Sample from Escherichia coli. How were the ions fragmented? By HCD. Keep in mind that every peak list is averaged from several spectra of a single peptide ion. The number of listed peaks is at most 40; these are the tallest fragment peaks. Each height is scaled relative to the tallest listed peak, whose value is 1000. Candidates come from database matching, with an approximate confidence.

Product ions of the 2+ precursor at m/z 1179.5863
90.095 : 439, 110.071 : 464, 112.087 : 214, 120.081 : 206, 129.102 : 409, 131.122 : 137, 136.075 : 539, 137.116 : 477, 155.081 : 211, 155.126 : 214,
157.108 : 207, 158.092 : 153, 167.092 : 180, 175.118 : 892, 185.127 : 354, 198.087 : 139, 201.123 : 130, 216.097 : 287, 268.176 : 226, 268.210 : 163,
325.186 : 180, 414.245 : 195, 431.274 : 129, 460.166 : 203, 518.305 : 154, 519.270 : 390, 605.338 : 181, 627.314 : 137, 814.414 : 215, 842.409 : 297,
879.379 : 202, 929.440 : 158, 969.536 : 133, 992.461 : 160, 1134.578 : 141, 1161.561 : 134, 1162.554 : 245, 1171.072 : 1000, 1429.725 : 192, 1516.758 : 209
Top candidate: RKEQGNESPLNIIAC(cam)ENMVR, highly likely, 90%
Mods: carbamidomethylation on C15; Theoretical neutral mass: 2357.1580 Da; Intensity explained: 50%; Protein: Mannitol-1-phosphate 5-dehydrogenase (mtlD, P09424); Location: 106-125; Taxon: Escherichia coli; Order not shown by the fragments: R1-E3, Q4-E7, P9-N11, A14-E16, N17-V19
Annotated peaks:
m/z 112.087: Imm-R-NH3
m/z 157.108: y1-H2O
m/z 158.092: y1-NH3
m/z 175.118: y1
m/z 185.127: int(IA)
m/z 268.176: b2-NH3
m/z 325.186: int(PLN)
m/z 414.245: b3
m/z 519.270: y4
m/z 627.314: b11²⁺
m/z 814.414: a7
m/z 842.409: b7
m/z 879.379: y7
m/z 929.440: b8
m/z 992.461: y8
m/z 1171.072: precursor-NH3²⁺
m/z 1429.725: y12
m/z 1516.758: y13